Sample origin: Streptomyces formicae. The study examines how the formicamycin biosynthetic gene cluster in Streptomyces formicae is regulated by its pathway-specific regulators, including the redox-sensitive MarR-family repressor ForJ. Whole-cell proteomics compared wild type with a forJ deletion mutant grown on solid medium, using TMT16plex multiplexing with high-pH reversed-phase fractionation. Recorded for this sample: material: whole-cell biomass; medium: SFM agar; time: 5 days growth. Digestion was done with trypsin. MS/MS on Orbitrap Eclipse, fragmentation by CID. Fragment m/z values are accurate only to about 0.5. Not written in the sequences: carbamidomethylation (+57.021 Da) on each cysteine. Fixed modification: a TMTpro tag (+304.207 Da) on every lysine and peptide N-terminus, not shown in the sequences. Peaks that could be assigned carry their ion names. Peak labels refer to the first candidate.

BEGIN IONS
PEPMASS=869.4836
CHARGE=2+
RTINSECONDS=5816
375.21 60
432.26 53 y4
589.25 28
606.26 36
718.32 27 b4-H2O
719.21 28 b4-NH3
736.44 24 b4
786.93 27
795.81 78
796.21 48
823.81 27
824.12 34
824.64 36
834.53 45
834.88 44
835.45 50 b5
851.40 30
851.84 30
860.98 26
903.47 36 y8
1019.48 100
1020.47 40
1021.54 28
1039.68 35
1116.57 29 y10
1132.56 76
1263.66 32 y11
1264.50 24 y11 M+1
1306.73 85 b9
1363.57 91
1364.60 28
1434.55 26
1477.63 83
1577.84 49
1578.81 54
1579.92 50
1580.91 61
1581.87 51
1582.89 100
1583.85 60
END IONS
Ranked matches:
  GLFNVWAVDAVSR (confidence 99%)
Mods: only the fixed ones; Chemical formula: C74[13C]7H125N19[15N]2O21; Intensity explained: 21%; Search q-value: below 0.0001; Protein: Secreted protein (KY5_7878, A0A291QN11); Measured neutral mass: 1736.953 Da; Residues whose order the peaks leave open: G1-L2, W6-D9, A10-R13